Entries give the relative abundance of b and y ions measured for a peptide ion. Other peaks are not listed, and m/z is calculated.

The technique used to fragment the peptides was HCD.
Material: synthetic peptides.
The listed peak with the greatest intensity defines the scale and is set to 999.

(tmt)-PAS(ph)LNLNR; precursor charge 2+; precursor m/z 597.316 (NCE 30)
-----
1019.51 <180> (b7)
905.47 <100> (b6)
796.37 <90> (y6)
792.39 <130> (b5)
629.37 <749> (y5)
516.29 <250> (y4)
402.25 <240> (y3)
398.26 <310> (b2)
289.16 <220> (y2)
175.12 <999> (y1)
-----

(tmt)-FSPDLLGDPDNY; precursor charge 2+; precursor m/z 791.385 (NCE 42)
-----
1074.57 <160> (b8)
959.54 <50> (b7)
902.52 <70> (b6)
789.43 <340> (b5)
676.35 <999> (b4)
508.20 <40> (y4)
464.27 <290> (b2)
377.24 <210> (b1)
296.12 <40> (y2)
182.08 <30> (y1)
-----

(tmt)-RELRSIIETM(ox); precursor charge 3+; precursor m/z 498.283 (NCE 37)
-----
664.40 <160> (b9++)
628.40 <50> (b3)
613.87 <999> (b8++)
549.35 <260> (b7++)
515.31 <50> (b2)
492.81 <230> (b6++)
436.27 <90> (b5++)
392.75 <50> (b4++)
386.27 <50> (b1)
267.10 <90> (y2)
258.16 <20> (b2++)
166.05 <410> (y1)
-----

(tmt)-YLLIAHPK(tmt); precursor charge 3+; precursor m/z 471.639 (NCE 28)
-----
940.58 <10> (b6)
803.52 <440> (b5)
732.49 <170> (b4)
681.42 <30> (y4)
619.40 <180> (b3)
610.39 <40> (y3)
506.32 <50> (b2)
473.33 <999> (y2)
470.79 <170> (b6++)
393.23 <20> (b1)
376.28 <70> (y1)
341.22 <20> (y4++)
305.70 <110> (y3++)
237.17 <100> (y2++)
-----

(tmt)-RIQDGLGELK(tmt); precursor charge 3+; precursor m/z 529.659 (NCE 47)
-----
1098.61 <70> (b8)
969.57 <60> (b7)
960.56 <20> (y7)
912.55 <30> (b6)
845.53 <70> (y6)
799.46 <100> (b5)
788.51 <30> (y5)
742.44 <250> (b4)
675.42 <340> (y4)
627.41 <90> (b3)
618.40 <80> (y3)
606.35 <20> (b9++)
549.81 <180> (b8++)
499.36 <210> (b2)
489.36 <509> (y2)
485.29 <190> (b7++)
456.78 <80> (b6++)
400.23 <360> (b5++)
386.27 <170> (b1)
376.28 <999> (y1)
371.72 <789> (b4++)
314.21 <160> (b3++)
250.18 <40> (b2++)
245.18 <10> (y2++)
193.64 <240> (b1++)
-----

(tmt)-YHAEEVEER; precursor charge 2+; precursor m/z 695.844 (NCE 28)
-----
1216.57 <320> (b8)
1087.53 <589> (b7)
998.45 <420> (y8)
958.48 <110> (b6)
861.39 <200> (y7)
859.41 <230> (b5)
790.36 <80> (y6)
730.37 <170> (b4)
661.32 <170> (y5)
608.79 <80> (b8++)
601.33 <120> (b3)
544.27 <120> (b7++)
532.27 <260> (y4)
530.29 <210> (b2)
499.73 <80> (y8++)
479.75 <90> (b6++)
430.21 <100> (b5++)
393.23 <410> (b1)
304.16 <999> (y2)
175.12 <380> (y1)
-----

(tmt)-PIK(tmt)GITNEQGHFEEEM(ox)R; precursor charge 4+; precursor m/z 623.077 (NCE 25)
-----
1050.43 <67> (y8)
856.35 <599> (y6)
817.47 <67> (b11++)
772.40 <133> (b16+++)
748.95 <666> (b10++)
723.38 <932> (b15+++)
720.43 <266> (b9++)
709.28 <333> (y5)
680.37 <333> (b14+++)
656.41 <733> (b8++)
637.36 <266> (b13+++)
594.34 <466> (b12+++)
591.88 <200> (b7++)
589.75 <200> (y9++)
580.24 <133> (y4)
545.32 <999> (b11+++)
525.72 <133> (y8++)
497.21 <266> (y7++)
484.34 <133> (b5++)
451.20 <67> (y3)
399.29 <67> (b3++)
322.15 <400> (y2)
175.12 <133> (y1)
-----

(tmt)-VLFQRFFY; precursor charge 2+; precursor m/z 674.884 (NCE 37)
-----
1020.53 <999> (y7)
907.45 <389> (y6)
760.38 <200> (y5)
717.45 <377> (b4)
632.32 <111> (y4)
589.39 <799> (b3)
584.35 <211> (b7++)
510.81 <166> (b6++)
442.32 <810> (b2)
437.28 <710> (b5++)
329.24 <677> (b1)
329.15 <255> (y2)
182.08 <133> (y1)
-----

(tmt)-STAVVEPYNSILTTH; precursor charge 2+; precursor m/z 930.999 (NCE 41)
-----
1277.66 <20> (b10)
1190.63 <20> (b9)
1076.58 <50> (b8)
913.52 <40> (b7)
816.47 <909> (b6)
687.42 <629> (b5)
588.36 <999> (b4)
489.29 <659> (b3)
471.26 <70> (y4)
418.25 <190> (b2)
358.17 <110> (y3)
317.20 <120> (b1)
257.12 <280> (y2)
156.08 <949> (y1)
-----

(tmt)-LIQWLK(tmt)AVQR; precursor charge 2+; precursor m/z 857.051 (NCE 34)
-----
1538.98 <97> (b9)
1370.85 <258> (y9)
1257.76 <290> (y8)
1129.70 <258> (y7)
943.62 <193> (y6)
883.56 <129> (b5)
830.54 <226> (y5)
770.48 <354> (b4)
769.99 <226> (b9++)
705.97 <193> (b8++)
685.93 <226> (y9++)
656.43 <97> (b7++)
584.40 <419> (b3)
473.28 <97> (y4)
456.34 <644> (b2)
343.25 <999> (b1)
303.18 <64> (y2)
175.12 <548> (y1)
-----

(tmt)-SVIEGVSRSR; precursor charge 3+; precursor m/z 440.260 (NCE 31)
-----
903.50 <30> (y8)
814.49 <40> (b6)
790.42 <70> (y7)
715.42 <450> (b5)
661.37 <110> (y6)
658.40 <470> (b4)
572.83 <200> (b9++)
529.35 <559> (b3)
505.28 <160> (y4)
501.79 <150> (y9++)
452.25 <110> (y8++)
418.25 <90> (y3)
416.27 <749> (b2)
395.71 <40> (y7++)
331.19 <999> (y6++)
317.20 <120> (b1)
302.68 <20> (y5++)
262.15 <100> (y2)
253.15 <30> (y4++)
209.63 <10> (y3++)
175.12 <280> (y1)
-----

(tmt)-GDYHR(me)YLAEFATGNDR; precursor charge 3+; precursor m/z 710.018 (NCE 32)
-----
1256.59 <140> (y11)
1093.53 <180> (y10)
980.44 <240> (y9)
977.47 <619> (b15++)
919.95 <90> (b14++)
909.41 <110> (y8)
863.92 <699> (y14++)
862.93 <150> (b13++)
834.42 <160> (b12++)
783.90 <310> (b11++)
780.36 <310> (y7)
748.38 <260> (b10++)
702.34 <150> (b4)
674.85 <350> (b9++)
633.30 <170> (y6)
610.32 <130> (b8++)
574.81 <150> (b7++)
565.28 <699> (b3)
562.26 <120> (y5)
461.21 <60> (y4)
436.73 <140> (b5++)
402.22 <709> (b2)
175.12 <999> (y1)
-----

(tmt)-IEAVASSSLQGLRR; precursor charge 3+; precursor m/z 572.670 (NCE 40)
-----
1385.78 <20> (b12)
1373.75 <20> (y13)
1244.71 <20> (y12)
1215.68 <10> (b10)
1173.67 <30> (y11)
1087.62 <20> (b9)
1074.60 <100> (y10)
1003.56 <70> (y9)
974.54 <90> (b8)
916.53 <40> (y8)
887.50 <60> (b7)
800.47 <160> (b6)
771.45 <170> (b13++)
713.44 <420> (b5)
687.38 <210> (y13++)
642.40 <819> (b4)
629.38 <90> (y5)
622.86 <160> (y12++)
587.34 <80> (y11++)
543.33 <999> (b3)
537.80 <60> (y10++)
502.29 <40> (y9++)
501.33 <110> (y4)
472.30 <430> (b2)
458.77 <60> (y8++)
444.30 <60> (y3)
415.25 <50> (y7++)
371.74 <50> (y6++)
343.25 <200> (b1)
331.22 <20> (y2)
251.17 <50> (y4++)
222.66 <10> (y3++)
175.12 <599> (y1)
-----

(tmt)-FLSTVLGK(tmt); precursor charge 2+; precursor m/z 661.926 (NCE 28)
-----
947.58 <80> (b7)
946.61 <390> (y7)
890.55 <430> (b6)
833.53 <589> (y6)
777.47 <549> (b5)
746.50 <310> (y5)
678.40 <340> (b4)
645.45 <330> (y4)
577.35 <390> (b3)
546.38 <929> (y3)
490.32 <779> (b2)
433.30 <999> (y2)
377.24 <859> (b1)
376.28 <230> (y1)
-----